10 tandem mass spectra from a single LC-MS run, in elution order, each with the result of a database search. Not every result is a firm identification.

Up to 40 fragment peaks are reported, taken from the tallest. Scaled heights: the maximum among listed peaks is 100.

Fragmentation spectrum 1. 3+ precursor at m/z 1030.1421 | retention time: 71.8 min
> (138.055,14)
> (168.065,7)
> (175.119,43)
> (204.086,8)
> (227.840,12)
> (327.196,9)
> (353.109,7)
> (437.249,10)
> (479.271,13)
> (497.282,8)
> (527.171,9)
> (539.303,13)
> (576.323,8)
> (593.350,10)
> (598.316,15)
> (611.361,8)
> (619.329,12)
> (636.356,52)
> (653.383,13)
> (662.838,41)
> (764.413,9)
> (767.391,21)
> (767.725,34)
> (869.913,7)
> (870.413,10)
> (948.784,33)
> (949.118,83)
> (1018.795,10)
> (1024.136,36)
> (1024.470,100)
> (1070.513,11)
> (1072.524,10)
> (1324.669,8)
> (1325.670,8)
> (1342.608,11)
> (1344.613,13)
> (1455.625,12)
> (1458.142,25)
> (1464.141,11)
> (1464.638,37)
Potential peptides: {"EDGNEEDK[+304.2071]ENQGDETQGQQPPQRR": "90%"}
PTMs: a TMTpro tag on K8 | Precursor error: -0.2 ppm | Species: Homo sapiens | Precursor neutral mass: 3087.404 Da
Fragment annotation:
175.119 y_1
653.383 y_5
327.196 y_5 2+
598.316 y_10 2+
1324.669 y_11
662.838 y_11 2+
869.913 y_15 2+
948.784 y_22 3+
1464.638 b_10
539.303 y_4-NH3
636.356 y_5-NH3
764.413 y_6-NH3
527.171 b_5-H2O
1024.136 parent-H2O 3+
1024.470 parent-NH3 3+
479.271 int PPQR
870.413 y_15 2+ iso1
949.118 y_22 3+ iso1
1325.670 y_11 iso1

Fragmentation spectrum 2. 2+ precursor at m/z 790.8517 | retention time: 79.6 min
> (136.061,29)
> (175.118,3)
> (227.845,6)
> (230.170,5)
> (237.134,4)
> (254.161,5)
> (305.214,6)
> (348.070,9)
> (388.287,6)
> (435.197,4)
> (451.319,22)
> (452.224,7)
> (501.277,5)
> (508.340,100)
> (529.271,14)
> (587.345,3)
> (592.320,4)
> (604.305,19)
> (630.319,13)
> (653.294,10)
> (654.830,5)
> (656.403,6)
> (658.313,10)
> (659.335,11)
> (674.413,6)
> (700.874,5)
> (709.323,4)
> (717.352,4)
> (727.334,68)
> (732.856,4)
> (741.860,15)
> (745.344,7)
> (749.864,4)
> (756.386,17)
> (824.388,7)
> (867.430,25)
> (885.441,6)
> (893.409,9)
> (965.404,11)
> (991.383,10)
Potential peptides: {"[+304.2071]-DEGTSAS[+79.9663]PGGYR": "20%", "[+304.2071]-DEGTS[+79.9663]ASPGGYR": "10%", "[+304.2071]-DEGT[+79.9663]SASPGGYR": "5%"}
Too few site-determining ions to place the modification firmly.
Precursor neutral mass: 1579.689 Da
Fragment annotation, taking the likeliest candidate:
175.118 y_1
452.224 y_4
435.197 y_4-NH3
741.860 parent-H3PO4 2+
305.214 whole tag

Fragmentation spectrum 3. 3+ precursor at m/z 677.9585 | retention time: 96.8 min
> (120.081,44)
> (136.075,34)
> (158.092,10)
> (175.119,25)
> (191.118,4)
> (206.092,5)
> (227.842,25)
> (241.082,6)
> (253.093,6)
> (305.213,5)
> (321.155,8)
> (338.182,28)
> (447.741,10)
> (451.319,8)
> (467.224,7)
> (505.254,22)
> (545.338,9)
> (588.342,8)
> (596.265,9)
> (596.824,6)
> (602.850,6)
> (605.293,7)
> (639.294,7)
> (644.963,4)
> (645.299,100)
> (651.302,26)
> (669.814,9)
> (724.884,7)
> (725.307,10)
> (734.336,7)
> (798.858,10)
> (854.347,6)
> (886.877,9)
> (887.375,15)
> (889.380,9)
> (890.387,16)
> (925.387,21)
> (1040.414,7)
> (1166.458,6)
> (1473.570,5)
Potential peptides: {"[+304.2071]-RGSYGS[+79.9663]DAEEEEYR": "95%"}
PTMs: a TMTpro tag on the N-terminus and phosphorylation on S6 | Precursor error: -0.3 ppm | Species: Homo sapiens | Precursor neutral mass: 2030.854 Da | Specificity: one end was not made by the enzyme
Fragment annotation:
175.119 y_1
338.182 y_2
467.224 y_3
596.265 y_4
725.307 y_5
854.347 y_6
925.387 y_7
1040.414 y_8
158.092 y_1-NH3
321.155 y_2-NH3
1166.458 y_10-H3PO4
1473.570 y_13-H3PO4
588.342 b_3-NH3
447.741 b_6-H3PO4 2+
505.254 b_7-H3PO4 2+
605.293 b_9-H3PO4 2+
669.814 b_10-H3PO4 2+
734.336 b_11-H3PO4 2+
798.858 b_12-H3PO4 2+
645.299 parent-H3PO4 3+
136.075 immonium Y
305.213 whole tag

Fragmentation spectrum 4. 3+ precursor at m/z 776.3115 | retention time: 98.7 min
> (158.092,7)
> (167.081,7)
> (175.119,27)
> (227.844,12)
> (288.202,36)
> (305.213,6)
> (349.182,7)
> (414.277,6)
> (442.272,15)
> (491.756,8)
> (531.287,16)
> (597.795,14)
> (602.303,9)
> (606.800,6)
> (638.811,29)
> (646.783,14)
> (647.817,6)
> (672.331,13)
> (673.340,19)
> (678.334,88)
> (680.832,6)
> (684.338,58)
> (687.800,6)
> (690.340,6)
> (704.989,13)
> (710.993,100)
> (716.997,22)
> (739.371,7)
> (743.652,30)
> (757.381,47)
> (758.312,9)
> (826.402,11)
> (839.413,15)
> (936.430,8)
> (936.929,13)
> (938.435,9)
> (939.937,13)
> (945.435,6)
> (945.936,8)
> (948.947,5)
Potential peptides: {"[+304.2071]-HC[+57.0215]APS[+79.9663]PDRS[+79.9663]PELS[+79.9663]SSR": "60%"}
Precursor neutral mass: 2325.913 Da
Fragment annotation:
175.119 y_1
349.182 y_3
758.312 y_6
442.272 b_1
602.303 b_2
673.340 b_3
158.092 y_1-NH3
531.287 y_5-H3PO4
757.381 y_7-H3PO4
646.783 y_11-H3PO4 2+
839.413 b_5-H3PO4
687.800 b_9-H3PO4 2+
414.277 a_1
743.652 parent-H3PO4 3+
305.213 whole tag

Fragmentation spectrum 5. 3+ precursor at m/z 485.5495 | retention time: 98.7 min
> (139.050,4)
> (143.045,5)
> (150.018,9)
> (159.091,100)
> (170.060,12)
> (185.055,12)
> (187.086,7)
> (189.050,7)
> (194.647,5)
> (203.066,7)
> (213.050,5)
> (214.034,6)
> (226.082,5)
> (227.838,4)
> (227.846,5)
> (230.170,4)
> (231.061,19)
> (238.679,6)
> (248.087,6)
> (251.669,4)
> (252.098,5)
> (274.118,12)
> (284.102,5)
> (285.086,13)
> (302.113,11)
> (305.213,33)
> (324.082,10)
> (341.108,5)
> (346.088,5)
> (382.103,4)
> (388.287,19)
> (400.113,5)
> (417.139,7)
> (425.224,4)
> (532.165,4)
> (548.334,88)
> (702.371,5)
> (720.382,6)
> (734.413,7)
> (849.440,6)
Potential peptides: {"K[+304.2071]DWDDDQND": "50%"}
Precursor neutral mass: 1453.627 Da
Fragment annotation:
248.087 y_2
548.334 b_2
734.413 b_3
849.440 b_4
425.224 b_4 2+
231.061 y_2-NH3
274.118 int DW-CO
302.113 int DW
346.088 int DDD
417.139 int DWD
532.165 int DWDD
159.091 immonium W
305.213 whole tag

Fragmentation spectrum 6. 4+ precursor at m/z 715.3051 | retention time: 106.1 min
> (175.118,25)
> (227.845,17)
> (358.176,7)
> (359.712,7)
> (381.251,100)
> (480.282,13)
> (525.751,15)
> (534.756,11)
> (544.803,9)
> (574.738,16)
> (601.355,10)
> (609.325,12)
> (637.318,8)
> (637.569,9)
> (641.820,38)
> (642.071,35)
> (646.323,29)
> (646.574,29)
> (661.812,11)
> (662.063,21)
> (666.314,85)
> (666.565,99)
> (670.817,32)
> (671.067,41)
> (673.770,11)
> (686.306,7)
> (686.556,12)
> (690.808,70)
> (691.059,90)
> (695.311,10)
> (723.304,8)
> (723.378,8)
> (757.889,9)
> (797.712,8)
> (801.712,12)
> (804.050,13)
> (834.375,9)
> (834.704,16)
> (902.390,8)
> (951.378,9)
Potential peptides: {"[+304.2071]-S[+79.9663]RSTC[+57.0215]GDS[+79.9663]EVEEES[+79.9663]PGK[+304.2071]R": "60%", "[+304.2071]-SRS[+79.9663]TC[+57.0215]GDS[+79.9663]EVEEES[+79.9663]PGK[+304.2071]R": "25%", "[+304.2071]-SRST[+79.9663]C[+57.0215]GDS[+79.9663]EVEEES[+79.9663]PGK[+304.2071]R": "10%"}
Too few site-determining ions to place the modification firmly.
Species: Homo sapiens | Precursor neutral mass: 2857.191 Da
Fragment annotation, taking the likeliest candidate:
175.118 y_1
381.251 y_4 2+
358.176 b_3 2+
574.738 b_7 2+
480.282 y_6-H3PO4 2+
544.803 y_7-H3PO4 2+
609.325 y_8-H3PO4 2+
723.378 y_10-H3PO4 2+
359.712 b_4-H3PO4 2+
525.751 b_7-H3PO4 2+
673.770 b_9-H3PO4 2+
723.304 b_10-H3PO4 2+
690.808 parent-H3PO4 4+
691.059 parent-H3PO4 4+ iso1

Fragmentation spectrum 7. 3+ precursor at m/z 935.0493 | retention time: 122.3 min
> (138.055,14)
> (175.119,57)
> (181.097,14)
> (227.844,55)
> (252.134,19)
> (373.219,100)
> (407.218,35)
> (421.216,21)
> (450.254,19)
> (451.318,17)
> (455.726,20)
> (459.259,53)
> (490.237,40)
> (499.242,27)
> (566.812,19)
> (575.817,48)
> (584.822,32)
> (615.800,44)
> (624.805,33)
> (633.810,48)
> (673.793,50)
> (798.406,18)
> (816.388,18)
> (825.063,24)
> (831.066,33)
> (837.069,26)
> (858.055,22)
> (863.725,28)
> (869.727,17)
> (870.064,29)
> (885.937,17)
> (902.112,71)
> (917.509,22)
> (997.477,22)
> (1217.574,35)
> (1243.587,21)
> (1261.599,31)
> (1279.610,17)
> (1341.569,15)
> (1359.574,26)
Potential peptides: {"[+304.2071]-RS[+79.9663]NVS[+79.9663]SPAT[+79.9663]PTASSSSSTT[+79.9663]PTR": "40%", "[+304.2071]-RS[+79.9663]NVS[+79.9663]SPAT[+79.9663]PTASS[+79.9663]SSSTTPTR": "10%", "[+304.2071]-RS[+79.9663]NVS[+79.9663]SPAT[+79.9663]PTASSSSS[+79.9663]TTPTR": "5%", "[+304.2071]-RS[+79.9663]NVS[+79.9663]SPAT[+79.9663]PTASSSS[+79.9663]STTPTR": "5%"}
Too few site-determining ions to place the modification firmly.
Precursor neutral mass: 2802.126 Da
Fragment annotation, taking the likeliest candidate:
175.119 y_1
373.219 y_3
1359.574 y_13
421.216 b_4 2+
1261.599 y_13-H3PO4
1341.569 y_13-H2O
455.726 b_5-H3PO4 2+
997.477 b_6-H3PO4
499.242 b_6-H3PO4 2+
673.793 b_9-H3PO4 2+

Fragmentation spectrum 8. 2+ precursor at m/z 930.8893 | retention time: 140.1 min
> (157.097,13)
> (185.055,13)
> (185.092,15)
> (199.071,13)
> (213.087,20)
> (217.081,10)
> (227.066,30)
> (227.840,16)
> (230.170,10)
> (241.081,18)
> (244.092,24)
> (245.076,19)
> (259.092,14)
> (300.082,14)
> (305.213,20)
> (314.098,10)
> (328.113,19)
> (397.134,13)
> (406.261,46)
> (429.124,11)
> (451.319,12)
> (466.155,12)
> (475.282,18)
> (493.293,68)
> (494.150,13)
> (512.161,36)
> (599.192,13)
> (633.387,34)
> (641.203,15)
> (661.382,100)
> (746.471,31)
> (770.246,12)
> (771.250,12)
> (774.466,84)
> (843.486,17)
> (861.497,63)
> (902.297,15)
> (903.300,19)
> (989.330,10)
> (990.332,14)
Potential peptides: {"[+304.2071]-TSPAISPDDS[+79.9663]DEEN": "90%"}
PTMs: a TMTpro tag on the N-terminus and phosphorylation on S10 | Precursor error: +0.3 ppm | Species: Homo sapiens | Precursor neutral mass: 1859.764 Da | Specificity: one end was not made by the enzyme
Fragment annotation:
406.261 b_1
493.293 b_2
661.382 b_4
774.466 b_5
861.497 b_6
244.092 y_2-H2O
245.076 y_2-NH3
902.297 y_8-H3PO4
989.330 y_9-H3PO4
475.282 b_2-H2O
843.486 b_6-H2O
633.387 a_4
746.471 a_5
157.097 int SP-CO
185.092 int SP
213.087 int PD
241.081 int EE-H2O
259.092 int EE
328.113 int PDD
305.213 whole tag

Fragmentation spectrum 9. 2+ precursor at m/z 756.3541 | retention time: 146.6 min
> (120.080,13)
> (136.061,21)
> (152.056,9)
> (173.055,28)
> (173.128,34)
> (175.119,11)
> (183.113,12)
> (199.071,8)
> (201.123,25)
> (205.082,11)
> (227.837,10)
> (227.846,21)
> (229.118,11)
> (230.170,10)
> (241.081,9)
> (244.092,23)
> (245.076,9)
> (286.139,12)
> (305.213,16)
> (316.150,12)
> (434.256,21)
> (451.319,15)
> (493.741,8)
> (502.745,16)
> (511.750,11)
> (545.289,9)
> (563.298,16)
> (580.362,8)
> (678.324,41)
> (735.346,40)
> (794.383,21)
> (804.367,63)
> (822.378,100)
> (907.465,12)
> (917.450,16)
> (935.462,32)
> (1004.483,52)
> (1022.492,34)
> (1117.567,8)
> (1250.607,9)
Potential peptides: {"[+304.2071]-EEDGSLSLDGAD": "99%"}
PTMs: a TMTpro tag on the N-terminus | Precursor error: -1.5 ppm | Species: Homo sapiens | Precursor neutral mass: 1510.694 Da | Specificity: one end was not made by the enzyme
Fragment annotation:
205.082 y_2
434.256 b_1
563.298 b_2
678.324 b_3
735.346 b_4
822.378 b_5
935.462 b_6
1022.492 b_7
1250.607 b_9
244.092 y_3-H2O
545.289 b_2-H2O
804.367 b_5-H2O
917.450 b_6-H2O
1004.483 b_7-H2O
1117.567 b_8-H2O
794.383 a_5
907.465 a_6
173.055 int DG
173.128 int SL-CO
183.113 int SL-H2O
201.123 int SL
229.118 int LD
245.076 int ED
286.139 int LDG
316.150 int SLD
305.213 whole tag

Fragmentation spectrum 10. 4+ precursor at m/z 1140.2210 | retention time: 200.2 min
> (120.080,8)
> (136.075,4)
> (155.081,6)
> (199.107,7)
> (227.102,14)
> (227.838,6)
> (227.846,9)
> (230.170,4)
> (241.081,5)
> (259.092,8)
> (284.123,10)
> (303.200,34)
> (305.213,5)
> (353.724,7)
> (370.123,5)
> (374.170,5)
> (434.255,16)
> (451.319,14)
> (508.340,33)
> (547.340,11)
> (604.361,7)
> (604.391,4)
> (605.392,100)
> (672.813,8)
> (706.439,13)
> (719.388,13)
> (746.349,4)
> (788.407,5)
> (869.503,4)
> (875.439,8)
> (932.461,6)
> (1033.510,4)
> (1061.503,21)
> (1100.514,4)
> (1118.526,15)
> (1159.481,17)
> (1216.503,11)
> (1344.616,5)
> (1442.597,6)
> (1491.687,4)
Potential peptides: unknown
Precursor neutral mass: 4556.855 Da

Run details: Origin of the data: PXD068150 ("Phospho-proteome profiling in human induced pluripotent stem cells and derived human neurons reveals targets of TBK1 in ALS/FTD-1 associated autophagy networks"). This sample is of Homo sapiens origin. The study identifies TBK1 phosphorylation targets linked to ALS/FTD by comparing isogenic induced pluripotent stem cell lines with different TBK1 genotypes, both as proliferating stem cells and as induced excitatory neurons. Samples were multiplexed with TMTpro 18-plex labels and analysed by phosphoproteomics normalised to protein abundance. Recorded for this sample: method: TMTpro 18-plex, Orbitrap HCD MS2. The digesting enzyme was trypsin. Peptides were fragmented with HCD.